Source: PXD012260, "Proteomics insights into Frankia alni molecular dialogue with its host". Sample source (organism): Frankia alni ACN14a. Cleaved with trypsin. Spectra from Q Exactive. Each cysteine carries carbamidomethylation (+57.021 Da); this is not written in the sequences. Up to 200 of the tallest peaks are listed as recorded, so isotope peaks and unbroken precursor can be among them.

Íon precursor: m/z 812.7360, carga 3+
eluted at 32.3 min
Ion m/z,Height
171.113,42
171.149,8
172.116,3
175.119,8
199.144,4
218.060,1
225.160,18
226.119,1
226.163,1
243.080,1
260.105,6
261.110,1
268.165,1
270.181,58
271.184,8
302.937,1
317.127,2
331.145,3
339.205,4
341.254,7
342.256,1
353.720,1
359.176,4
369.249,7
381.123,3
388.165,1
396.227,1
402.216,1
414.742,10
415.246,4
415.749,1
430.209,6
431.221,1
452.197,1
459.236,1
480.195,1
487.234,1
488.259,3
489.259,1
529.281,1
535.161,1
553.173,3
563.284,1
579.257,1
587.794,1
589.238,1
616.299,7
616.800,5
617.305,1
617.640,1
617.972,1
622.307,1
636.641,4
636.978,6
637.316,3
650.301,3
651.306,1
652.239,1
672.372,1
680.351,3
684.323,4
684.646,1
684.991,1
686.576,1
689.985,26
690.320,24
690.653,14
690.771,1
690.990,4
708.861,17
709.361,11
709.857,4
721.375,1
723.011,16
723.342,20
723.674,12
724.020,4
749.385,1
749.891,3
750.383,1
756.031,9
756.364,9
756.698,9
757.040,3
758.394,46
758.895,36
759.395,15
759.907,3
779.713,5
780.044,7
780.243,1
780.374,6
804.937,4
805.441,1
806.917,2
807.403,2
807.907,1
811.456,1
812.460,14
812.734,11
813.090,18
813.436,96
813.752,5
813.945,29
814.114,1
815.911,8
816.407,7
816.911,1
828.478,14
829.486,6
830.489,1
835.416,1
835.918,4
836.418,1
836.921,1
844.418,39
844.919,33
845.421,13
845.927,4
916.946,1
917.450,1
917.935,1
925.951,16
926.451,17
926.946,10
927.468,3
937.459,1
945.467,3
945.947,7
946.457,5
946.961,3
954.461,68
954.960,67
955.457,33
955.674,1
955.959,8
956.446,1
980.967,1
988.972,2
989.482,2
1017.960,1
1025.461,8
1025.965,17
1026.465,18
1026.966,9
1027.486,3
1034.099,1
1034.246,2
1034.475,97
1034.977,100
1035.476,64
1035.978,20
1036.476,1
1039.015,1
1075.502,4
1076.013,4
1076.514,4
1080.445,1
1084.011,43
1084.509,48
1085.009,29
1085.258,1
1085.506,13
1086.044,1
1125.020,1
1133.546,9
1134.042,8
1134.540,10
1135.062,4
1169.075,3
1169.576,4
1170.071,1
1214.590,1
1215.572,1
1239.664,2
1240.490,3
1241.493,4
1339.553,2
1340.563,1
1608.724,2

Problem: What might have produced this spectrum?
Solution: VAVVCGYGDVGKGCADALRGQGAR (99%)

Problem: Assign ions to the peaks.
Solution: 171.113: b(2), 171.149: VV-CO internal, 172.116: b(2) 13C, 175.119: y(1), 199.144: VV internal, 218.060: CG internal, 260.105: VC internal, 261.110: VC internal 13C, 270.181: b(3), 271.184: b(3) 13C, 317.127: VCG internal, 341.254: a(4), 342.256: a(4) 13C, 359.176: VVC internal, 369.249: b(4), 381.123: CGY internal, 414.742: y(8)(2+), 415.246: y(8)(2+) 13C, 415.749: y(8)(2+) 13C2, 430.209: AVVC internal, 480.195: VCGY internal, 488.259: y(5), 489.259: y(5) 13C, 529.281: b(5), 587.794: y(11)(2+), 616.299: y(12)(2+), 616.800: y(12)(2+) 13C, 617.305: y(12)(2+) 13C2, 680.351: y(13)(2+), 708.861: y(14)(2+), 709.361: y(14)(2+) 13C, 709.857: y(14)(2+) 13C2, 723.011: y(21)(3+), 723.342: y(21)(3+) 13C, 723.674: y(21)(3+) 13C2, 749.385: y(15)-H2O(2+), 756.031: y(22)(3+), 756.364: y(22)(3+) 13C, 756.698: y(22)(3+) 13C2, 758.394: y(15)(2+), 758.895: y(15)(2+) 13C, 759.395: y(15)(2+) 13C2, 779.713: y(23)(3+), 780.044: y(23)(3+) 13C, 780.374: y(23)(3+) 13C2, 807.403: y(16)-NH3(2+), 807.907: y(16)-NH3(2+) 13C, 812.734: precursor(3+), 815.911: y(16)(2+), 816.407: y(16)(2+) 13C, 816.911: y(16)(2+) 13C2, 828.478: y(8), 829.486: y(8) 13C, 830.489: y(8) 13C2, 835.416: y(17)-H2O(2+), 844.418: y(17)(2+), 844.919: y(17)(2+) 13C, 845.421: y(17)(2+) 13C2, 845.927: y(17)(2+) 13C3, 916.946: y(18)-H2O(2+), 917.450: y(18)-H2O(2+) 13C, 925.951: y(18)(2+), 926.451: y(18)(2+) 13C, 926.946: y(18)(2+) 13C2, 945.947: y(19)-NH3(2+), 946.457: y(19)-NH3(2+) 13C, 946.961: y(19)-NH3(2+) 13C2, 954.461: y(19)(2+), 954.960: y(19)(2+) 13C, 955.457: y(19)(2+) 13C2, 955.959: y(19)(2+) 13C3, 1025.461: y(20)-H2O(2+), 1025.965: y(20)-NH3(2+), 1026.465: y(20)-NH3(2+) 13C, 1026.966: y(20)-NH3(2+) 13C2, 1034.475: y(20)(2+), 1034.977: y(20)(2+) 13C, 1035.476: y(20)(2+) 13C2, 1035.978: y(20)(2+) 13C3, 1075.502: y(21)-NH3(2+), 1076.013: y(21)-NH3(2+) 13C, 1076.514: y(21)-NH3(2+) 13C2, 1084.011: y(21)(2+), 1084.509: y(21)(2+) 13C, 1085.009: y(21)(2+) 13C2, 1085.506: y(21)(2+) 13C3, 1125.020: y(22)-NH3(2+), 1133.546: y(22)(2+), 1134.042: y(22)(2+) 13C, 1134.540: y(22)(2+) 13C2, 1169.075: y(23)(2+), 1169.576: y(23)(2+) 13C, 1170.071: y(23)(2+) 13C2, 1608.724: b(16)